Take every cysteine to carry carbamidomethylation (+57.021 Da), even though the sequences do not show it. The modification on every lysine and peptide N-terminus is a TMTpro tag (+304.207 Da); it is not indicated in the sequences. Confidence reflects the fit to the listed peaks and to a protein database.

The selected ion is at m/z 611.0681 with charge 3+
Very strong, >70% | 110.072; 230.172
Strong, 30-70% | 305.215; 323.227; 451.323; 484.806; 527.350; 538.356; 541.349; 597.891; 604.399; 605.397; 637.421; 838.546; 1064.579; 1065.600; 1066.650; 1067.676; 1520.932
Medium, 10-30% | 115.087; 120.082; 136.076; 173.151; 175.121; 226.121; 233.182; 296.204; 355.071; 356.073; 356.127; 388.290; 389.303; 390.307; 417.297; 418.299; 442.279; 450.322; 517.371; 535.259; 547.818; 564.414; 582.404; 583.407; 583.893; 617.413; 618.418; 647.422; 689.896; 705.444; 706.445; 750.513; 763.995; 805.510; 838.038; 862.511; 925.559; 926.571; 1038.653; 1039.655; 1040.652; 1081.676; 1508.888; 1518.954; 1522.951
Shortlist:
1. KSSGLIVSK (99%)
PTMs: only the fixed ones
Precursor mass error: +3.5 ppm
Intensity explained: 26%
Backbone bonds with an ion: 5 of 8
Measured neutral mass: 1830.182 Da
Order taken from the database: K1-G4
Fragment ions: 451.32 y1, 538.36 y2, 637.42 y3, 750.51 y4, 484.81 b4(2+), 1081.68 b5, 541.35 b5(2+), 597.89 b6(2+), 647.42 b7(2+), 605.40 prec-17(3+), 305.22 cleaved tag

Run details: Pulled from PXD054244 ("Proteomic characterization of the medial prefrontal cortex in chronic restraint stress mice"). The sample was taken from Mus musculus. Enzyme used for proteolysis: trypsin. MS used: Orbitrap Fusion Lumos.